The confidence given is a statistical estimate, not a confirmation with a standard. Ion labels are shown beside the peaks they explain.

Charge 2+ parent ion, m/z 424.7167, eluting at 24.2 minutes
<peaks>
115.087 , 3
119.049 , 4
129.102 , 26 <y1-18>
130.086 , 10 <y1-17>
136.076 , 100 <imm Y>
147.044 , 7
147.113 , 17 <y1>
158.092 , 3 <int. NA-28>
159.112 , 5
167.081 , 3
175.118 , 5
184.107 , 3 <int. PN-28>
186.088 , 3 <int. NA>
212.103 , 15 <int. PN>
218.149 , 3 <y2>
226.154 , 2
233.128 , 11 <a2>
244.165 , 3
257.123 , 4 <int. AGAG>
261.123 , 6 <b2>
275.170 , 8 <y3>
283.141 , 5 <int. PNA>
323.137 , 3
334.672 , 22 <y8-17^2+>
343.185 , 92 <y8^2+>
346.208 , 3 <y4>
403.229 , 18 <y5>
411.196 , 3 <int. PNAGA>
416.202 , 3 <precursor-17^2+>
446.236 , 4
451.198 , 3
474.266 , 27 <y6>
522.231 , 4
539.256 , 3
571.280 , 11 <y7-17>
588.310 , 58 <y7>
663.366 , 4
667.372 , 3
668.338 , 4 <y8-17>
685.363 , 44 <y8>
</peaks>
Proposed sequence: YPNAGAGAK (0.99)
PTMs: none
Calculated monoisotopic mass: 847.4188 Da
Cleavages seen: 8 of 8
Precursor neutral mass: 847.419 Da

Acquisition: The sample was sourced from Mus musculus. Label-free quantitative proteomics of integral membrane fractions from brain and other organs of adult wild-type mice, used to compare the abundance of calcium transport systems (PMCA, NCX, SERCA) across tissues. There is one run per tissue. Sample conditions: genotype: wild type; material: kidney; extract: integral membrane fraction (carbonate-extracted); time: adult. Protease: trypsin.